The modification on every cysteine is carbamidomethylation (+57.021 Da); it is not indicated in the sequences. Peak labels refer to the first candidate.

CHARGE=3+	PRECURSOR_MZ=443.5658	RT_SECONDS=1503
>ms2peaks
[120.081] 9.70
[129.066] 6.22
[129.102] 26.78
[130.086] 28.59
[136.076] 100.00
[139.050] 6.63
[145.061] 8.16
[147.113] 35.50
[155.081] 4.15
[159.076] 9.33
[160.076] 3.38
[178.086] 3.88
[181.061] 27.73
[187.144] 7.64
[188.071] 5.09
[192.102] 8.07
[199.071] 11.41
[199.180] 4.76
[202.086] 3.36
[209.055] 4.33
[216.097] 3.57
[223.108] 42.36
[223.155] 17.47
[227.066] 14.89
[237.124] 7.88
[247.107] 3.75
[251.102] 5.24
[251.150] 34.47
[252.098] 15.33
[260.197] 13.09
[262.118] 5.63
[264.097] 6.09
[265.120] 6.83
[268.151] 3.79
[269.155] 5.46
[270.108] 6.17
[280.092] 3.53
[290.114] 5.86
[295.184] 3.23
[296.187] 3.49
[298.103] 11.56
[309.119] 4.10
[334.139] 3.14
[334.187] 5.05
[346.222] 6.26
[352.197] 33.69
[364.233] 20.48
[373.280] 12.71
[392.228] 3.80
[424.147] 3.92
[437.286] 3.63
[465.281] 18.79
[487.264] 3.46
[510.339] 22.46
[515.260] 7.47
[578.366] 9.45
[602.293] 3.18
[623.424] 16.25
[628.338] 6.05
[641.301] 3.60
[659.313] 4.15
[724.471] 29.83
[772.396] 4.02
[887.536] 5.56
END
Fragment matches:
internal AG 129.066
y1-18 129.102
y1-17 130.086
imm Y 136.076
internal GS 145.061
y1 147.113
y3^2+ 187.144
a2 199.071
b2-18 209.055
internal AGS 216.097
internal SY-28 223.108
internal LH-28 223.155
b2 227.066
internal YT-28 237.124
internal YT-18 247.107
internal SY 251.102
internal LH 251.150
y2 260.197
internal YT 265.120
a3 270.108
b3-18 280.092
b3 298.103
internal TLH-18 334.187
internal TLH 352.197
internal LHI 364.233
y3 373.280
b5-18 424.147
internal TLHI 465.281
y4 510.339
internal YTLH 515.260
y5 623.424
y6 724.471
y7 887.536
Leading candidate: [-18.0106]-EDAGSYTLHIIK
Probability correct: 0.65
Observed mass: 1327.676 Da

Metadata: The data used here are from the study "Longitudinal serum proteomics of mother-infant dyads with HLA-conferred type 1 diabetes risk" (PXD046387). Source organism: Homo sapiens. The sample: material: serum; clinical group: HLA-conferred type 1 diabetes risk; time: time of delivery. Protein digestion was performed with trypsin. Peptides were fragmented with HCD and the spectra were recorded on Q Exactive HF.